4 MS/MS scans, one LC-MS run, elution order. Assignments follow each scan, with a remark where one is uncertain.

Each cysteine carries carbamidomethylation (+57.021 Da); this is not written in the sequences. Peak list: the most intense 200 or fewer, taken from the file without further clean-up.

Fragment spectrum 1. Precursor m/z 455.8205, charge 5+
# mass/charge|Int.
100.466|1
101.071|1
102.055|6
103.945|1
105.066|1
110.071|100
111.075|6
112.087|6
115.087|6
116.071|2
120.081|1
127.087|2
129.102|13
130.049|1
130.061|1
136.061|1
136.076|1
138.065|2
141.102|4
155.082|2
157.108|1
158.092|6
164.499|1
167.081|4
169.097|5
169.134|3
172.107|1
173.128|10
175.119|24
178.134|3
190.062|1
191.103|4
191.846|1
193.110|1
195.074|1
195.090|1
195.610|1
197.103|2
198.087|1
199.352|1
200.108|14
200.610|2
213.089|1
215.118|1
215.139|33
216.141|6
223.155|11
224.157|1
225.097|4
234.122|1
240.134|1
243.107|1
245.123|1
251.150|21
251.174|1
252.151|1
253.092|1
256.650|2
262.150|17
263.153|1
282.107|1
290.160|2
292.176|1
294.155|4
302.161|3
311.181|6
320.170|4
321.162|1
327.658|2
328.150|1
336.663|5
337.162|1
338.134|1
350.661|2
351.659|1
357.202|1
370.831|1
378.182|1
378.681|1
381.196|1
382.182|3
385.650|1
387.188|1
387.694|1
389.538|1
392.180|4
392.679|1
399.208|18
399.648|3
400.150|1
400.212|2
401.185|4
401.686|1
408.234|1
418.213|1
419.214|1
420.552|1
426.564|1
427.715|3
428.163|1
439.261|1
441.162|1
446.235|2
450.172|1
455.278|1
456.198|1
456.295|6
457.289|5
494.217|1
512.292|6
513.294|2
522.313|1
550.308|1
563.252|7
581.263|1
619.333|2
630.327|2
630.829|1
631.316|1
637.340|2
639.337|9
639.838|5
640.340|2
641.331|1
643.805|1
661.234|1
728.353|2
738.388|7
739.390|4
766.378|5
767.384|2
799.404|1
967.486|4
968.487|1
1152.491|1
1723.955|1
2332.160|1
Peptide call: HLS[Phospho]QDHTVPGRPAASELHSR
Match confidence: 98%
Fragment assignments: immonium H = 110.071, y1 = 175.119, b2 = 251.150, y3 = 399.208, y2 = 262.150, y3^2 = 200.108, a2 = 223.155, y12^2 = 639.337, b5-H3PO4 = 563.252, y1-NH3 = 158.092, immonium E = 102.055, immonium H M+1 = 111.075, int. PGR = 311.181, immonium R-NH3 = 112.087, y4 = 512.292, int. PA = 169.097, y12^2 M+1 = 639.838, b3-H3PO4 = 320.170, y3-H2O^2 = 191.103, int. HS = 225.097, y9 = 967.486, b7-H3PO4^2 = 401.185, int. PA-CO = 141.102, y3-NH3 = 382.182, b6^2 = 399.648, int. HS-CO = 197.103, y12^2 M+2 = 640.340, y3^2 M+1 = 200.610, b6-H3PO4^2 = 350.661, y12-H2O^2 = 630.327, y3 M+1 = 400.212, int. PG = 155.082, y4 M+1 = 513.294, int. PG-CO = 127.087, y4^2 = 256.650, b5 = 661.234, y2 M+1 = 263.153, y3-H2O = 381.196, b2 M+1 = 252.151, y7 = 799.404, y2-NH3 = 245.123, int. PGRPAA = 550.308, immonium Q = 101.071, y12-H2O^2 M+1 = 630.829, y5 = 641.331, int. PAA = 240.134, y9 M+1 = 968.487, y12^3 = 426.564, int. PGRP = 408.234, b6^2 M+1 = 400.150, int. DH = 253.092, y1-H2O = 157.108, b7^2 = 450.172, b7-H3PO4^2 M+1 = 401.686, a2 M+1 = 224.157

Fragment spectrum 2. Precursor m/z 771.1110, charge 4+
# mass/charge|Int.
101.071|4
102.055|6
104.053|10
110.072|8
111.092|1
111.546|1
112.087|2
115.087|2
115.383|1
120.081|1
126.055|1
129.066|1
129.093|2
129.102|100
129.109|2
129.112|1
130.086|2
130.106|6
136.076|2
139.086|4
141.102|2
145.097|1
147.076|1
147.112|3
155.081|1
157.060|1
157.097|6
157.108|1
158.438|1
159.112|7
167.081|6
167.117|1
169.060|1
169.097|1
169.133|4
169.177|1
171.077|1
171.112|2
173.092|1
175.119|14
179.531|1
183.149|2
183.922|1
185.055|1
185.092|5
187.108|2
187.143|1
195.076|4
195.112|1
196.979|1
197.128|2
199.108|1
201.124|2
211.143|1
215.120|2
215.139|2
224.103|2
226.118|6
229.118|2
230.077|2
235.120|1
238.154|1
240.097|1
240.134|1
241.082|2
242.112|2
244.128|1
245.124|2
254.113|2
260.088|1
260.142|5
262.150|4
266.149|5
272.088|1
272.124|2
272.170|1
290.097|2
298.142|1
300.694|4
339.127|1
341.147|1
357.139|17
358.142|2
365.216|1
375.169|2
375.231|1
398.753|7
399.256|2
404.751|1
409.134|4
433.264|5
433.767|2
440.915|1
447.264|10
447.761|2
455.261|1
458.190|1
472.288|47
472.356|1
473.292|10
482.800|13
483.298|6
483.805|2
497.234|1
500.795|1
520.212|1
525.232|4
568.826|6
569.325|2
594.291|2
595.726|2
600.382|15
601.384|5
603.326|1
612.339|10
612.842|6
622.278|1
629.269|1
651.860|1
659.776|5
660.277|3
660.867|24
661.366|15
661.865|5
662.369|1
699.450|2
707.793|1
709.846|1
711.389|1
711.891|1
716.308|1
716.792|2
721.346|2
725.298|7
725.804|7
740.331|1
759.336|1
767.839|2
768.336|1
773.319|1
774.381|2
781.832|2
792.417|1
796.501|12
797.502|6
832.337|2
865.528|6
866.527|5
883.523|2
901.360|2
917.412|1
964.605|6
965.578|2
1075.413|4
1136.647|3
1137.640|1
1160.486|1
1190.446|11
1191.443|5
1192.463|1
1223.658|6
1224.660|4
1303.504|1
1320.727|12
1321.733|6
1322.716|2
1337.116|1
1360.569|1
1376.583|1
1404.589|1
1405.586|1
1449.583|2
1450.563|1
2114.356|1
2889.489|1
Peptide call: MKDNEEREQSSDLTPSGDVS[Phospho]PVKPLSR
Match confidence: 99%
Fragment assignments: y4 = 472.288, y13-H3PO4^2 = 660.867, int. PSGD = 357.139, y5 = 600.382, y13-H3PO4^2 M+1 = 661.366, y1 = 175.119, y9-H3PO4^2 = 482.800, y7 = 796.501, y13-H3PO4 = 1320.727, immonium M = 104.053, y12-H3PO4^2 = 612.339, y4 M+1 = 473.292, y7^2 = 398.753, b12^2 M+1 = 725.804, b12^2 = 725.298, immonium E = 102.055, int. PS-CO = 157.097, y11-H3PO4^2 = 568.826, y12-H3PO4^2 M+1 = 612.842, y13-H3PO4 M+1 = 1321.733, y9-H3PO4^2 M+1 = 483.298, y8-H3PO4 = 865.528, int. PS-H2O = 167.081, y7 M+1 = 797.502, int. PS = 185.092, y13-H3PO4^2 M+2 = 661.865, b2 = 260.142, y5 M+1 = 601.384, y8-H3PO4 M+1 = 866.527, y8-H3PO4^2 = 433.264, immonium Q = 101.071, int. PV-CO = 169.133, y5^2 = 300.694, y2 = 262.150, y11-H3PO4 = 1136.647, int. TP-CO = 171.112, int. PL-CO = 183.149, int. SSD = 290.097, b3 = 375.169, y7^2 M+1 = 399.256, int. PSG-H2O = 224.103, y11-H3PO4^2 M+1 = 569.325, immonium R-NH3 = 112.087, int. LT = 215.139, int. DL = 229.118, int. PSGD M+1 = 358.142, int. PSG = 242.112, int. LS = 201.124, int. GDV = 272.124, int. PV = 197.128, int. DN = 230.077, y6 = 699.450, y8-H3PO4^2 M+1 = 433.767, y2-NH3 = 245.124, b13^2 = 781.832, b12 = 1449.583, y4-NH3 = 455.261, int. TP = 199.108, int. SSD-H2O = 272.088, y14-H3PO4^2 = 711.389, y3 = 375.231, y14-H3PO4^2 M+1 = 711.891, b13-NH3^2 = 773.319, y13-H3PO4^2 M+3 = 662.369, y1-H2O = 157.108, int. KD = 244.128, immonium R = 129.112, int. PL = 211.143, int. SGD = 260.088, int. LT-CO = 187.143

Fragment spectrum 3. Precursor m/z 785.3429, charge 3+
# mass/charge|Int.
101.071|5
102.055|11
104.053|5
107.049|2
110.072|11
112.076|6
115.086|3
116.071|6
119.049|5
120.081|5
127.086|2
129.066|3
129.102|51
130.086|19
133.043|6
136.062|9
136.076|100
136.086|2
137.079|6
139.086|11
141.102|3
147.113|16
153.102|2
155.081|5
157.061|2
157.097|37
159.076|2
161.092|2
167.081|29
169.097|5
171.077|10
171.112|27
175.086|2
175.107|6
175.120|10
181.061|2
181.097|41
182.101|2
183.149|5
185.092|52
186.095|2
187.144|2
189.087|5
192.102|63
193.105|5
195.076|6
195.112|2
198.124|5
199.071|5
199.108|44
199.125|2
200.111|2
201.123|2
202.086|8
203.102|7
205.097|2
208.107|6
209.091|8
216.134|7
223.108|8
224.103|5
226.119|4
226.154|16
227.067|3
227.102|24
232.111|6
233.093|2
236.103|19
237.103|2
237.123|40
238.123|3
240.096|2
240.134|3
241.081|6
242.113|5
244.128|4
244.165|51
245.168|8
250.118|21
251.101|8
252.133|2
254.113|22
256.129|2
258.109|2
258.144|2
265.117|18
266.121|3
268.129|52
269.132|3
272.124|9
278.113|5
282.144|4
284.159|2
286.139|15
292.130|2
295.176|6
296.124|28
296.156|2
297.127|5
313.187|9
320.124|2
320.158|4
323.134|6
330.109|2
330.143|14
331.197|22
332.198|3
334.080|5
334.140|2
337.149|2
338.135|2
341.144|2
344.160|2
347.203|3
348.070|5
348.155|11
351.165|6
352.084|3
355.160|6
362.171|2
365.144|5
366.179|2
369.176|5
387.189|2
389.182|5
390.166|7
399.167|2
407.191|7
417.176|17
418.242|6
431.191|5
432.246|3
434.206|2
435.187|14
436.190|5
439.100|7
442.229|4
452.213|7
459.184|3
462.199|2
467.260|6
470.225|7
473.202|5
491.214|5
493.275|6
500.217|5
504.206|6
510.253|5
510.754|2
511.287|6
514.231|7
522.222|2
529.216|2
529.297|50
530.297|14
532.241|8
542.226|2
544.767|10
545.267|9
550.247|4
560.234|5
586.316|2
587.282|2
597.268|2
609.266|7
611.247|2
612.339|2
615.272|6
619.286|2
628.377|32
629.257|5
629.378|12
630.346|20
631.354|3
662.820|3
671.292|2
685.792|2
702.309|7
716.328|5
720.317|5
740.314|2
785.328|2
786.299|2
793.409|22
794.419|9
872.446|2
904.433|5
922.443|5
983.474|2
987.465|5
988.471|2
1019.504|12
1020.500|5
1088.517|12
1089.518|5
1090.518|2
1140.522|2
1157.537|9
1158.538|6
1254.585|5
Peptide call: YTPTSPSYSPSS[Phospho]PEYTPTSPK
Match confidence: 75%
Alternatives: YTPTSPSYSPS[Phospho]SPEYTPTSPK, probability 10%; YTPTS[Phospho]PSYSPSSPEYTPTSPK, probability 5%
These differ only in where the modification sits.
Fragment assignments (first sequence): immonium Y = 136.076, int. PTS-H2O = 268.129, y2 = 244.165, y1-H2O = 129.102, y5 = 529.297, a2 = 237.123, y3-H2O^2 = 157.097, y7 = 793.409, y3 = 331.197, int. SPS-H2O = 254.113, y6 = 630.346, y1-NH3 = 130.086, b2 = 265.117, y1 = 147.113, y2-H2O = 226.154, int. PTS = 286.139, int. SPSY = 435.187, int. PSY-H2O = 330.143, y5 M+1 = 530.297, y10-H3PO4 = 1088.517, y9 = 1019.504, immonium E = 102.055, int. PSY = 348.155, y10-H3PO4^2 = 544.767, int. SPS = 272.124, y3-H2O = 313.187, y7 M+1 = 794.419, y10-H3PO4^2 M+1 = 545.267, b5-H2O = 532.241, y2 M+1 = 245.168, int. PEY = 390.166, int. PTSPS = 470.225, y5-H2O = 511.287, immonium Y M+1 = 137.079, y10-H3PO4 M+1 = 1089.518, int. PEYT = 491.214, y8 = 922.443, y9^2 = 510.253, y9 M+1 = 1020.500, y8-H2O = 904.433, b7-H2O = 716.328, int. SPSY M+1 = 436.190, b5 = 550.247, y4 = 432.246, y3 M+1 = 332.198, b2 M+1 = 266.121, int. PTS-H2O M+1 = 269.132, y6 M+1 = 631.354, y9^2 M+1 = 510.754, int. TPTS = 387.189, b3 = 362.171, y10-H3PO4 M+2 = 1090.518, int. SYS = 338.135, y12^2 = 685.792, int. SYS-H2O = 320.124, b3-H2O = 344.160, y6-H2O = 612.339

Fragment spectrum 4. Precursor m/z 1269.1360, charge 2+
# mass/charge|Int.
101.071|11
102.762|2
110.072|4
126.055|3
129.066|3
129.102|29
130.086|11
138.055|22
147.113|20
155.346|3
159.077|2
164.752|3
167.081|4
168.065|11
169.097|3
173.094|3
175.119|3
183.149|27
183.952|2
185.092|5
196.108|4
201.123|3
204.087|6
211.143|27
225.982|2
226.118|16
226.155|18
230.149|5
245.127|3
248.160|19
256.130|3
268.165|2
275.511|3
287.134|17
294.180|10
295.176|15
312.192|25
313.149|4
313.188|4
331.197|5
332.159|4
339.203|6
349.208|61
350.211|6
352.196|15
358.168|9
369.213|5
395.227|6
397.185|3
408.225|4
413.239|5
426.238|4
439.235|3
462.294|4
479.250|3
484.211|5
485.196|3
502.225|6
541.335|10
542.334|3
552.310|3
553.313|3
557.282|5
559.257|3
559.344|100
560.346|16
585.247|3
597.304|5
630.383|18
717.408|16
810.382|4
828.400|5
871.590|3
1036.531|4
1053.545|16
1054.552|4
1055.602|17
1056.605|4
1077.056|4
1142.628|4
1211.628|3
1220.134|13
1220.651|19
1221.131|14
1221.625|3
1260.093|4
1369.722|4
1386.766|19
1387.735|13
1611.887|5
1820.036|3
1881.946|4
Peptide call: TGQAGSLSGS[Phospho]PKPFSPQLSAPITTK
Match confidence: 70%
Alternatives: TGQAGSLS[Phospho]GSPKPFSPQLSAPITTK, probability 30%
These differ only in where the modification sits.
Fragment assignments (first sequence): y5 = 559.344, y3 = 349.208, y1-H2O = 129.102, int. PI = 211.143, int. PI-CO = 183.149, int. PIT = 312.192, y1 = 147.113, y2 = 248.160, y13 = 1386.766, y6 = 630.383, int. PK = 226.155, b3 = 287.134, y10 = 1055.602, y7 = 717.408, int. PQ = 226.118, y5 M+1 = 560.346, b12-H3PO4 = 1053.545, prec-H3PO4^2 = 1220.134, y1-NH3 = 130.086, immonium Q = 101.071, int. PIT-H2O = 294.180, y5-H2O = 541.335, b4 = 358.168, y3 M+1 = 350.211, int. PQL = 339.203, b6 = 502.225, y15 = 1611.887, int. PITT = 413.239, int. LSAP = 369.213, b7-H2O = 597.304, b6-H2O = 484.211, b10-H3PO4 = 828.400, int. SP = 185.092, y3-H2O = 331.197, y2-H2O = 230.149, int. SPQ = 313.149, y4 = 462.294, y11 = 1142.628, int. PFS = 332.159, b12-H3PO4 M+1 = 1054.552, y10 M+1 = 1056.605, int. SP-H2O = 167.081, y13-NH3 = 1369.722, int. SPQL = 426.238, int. SL = 201.123, int. PF = 245.127, int. AP = 169.097, int. SAP = 256.130, int. AG = 129.066, b5-H2O = 397.185, b6-NH3 = 485.196, y5-H2O M+1 = 542.334, b2 = 159.077

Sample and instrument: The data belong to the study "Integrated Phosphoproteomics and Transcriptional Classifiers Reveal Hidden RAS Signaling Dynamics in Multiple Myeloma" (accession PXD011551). The analysed material came from Homo sapiens. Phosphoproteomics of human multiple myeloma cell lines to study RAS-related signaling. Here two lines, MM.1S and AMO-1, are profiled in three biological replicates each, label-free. Sample details: health: multiple myeloma; strain: MM.1S; extract: phosphopeptide enrichment (Fe3+-IMAC). Peptides were generated by digestion with trypsin. MS instrument: Q Exactive Plus | fragmentation: HCD.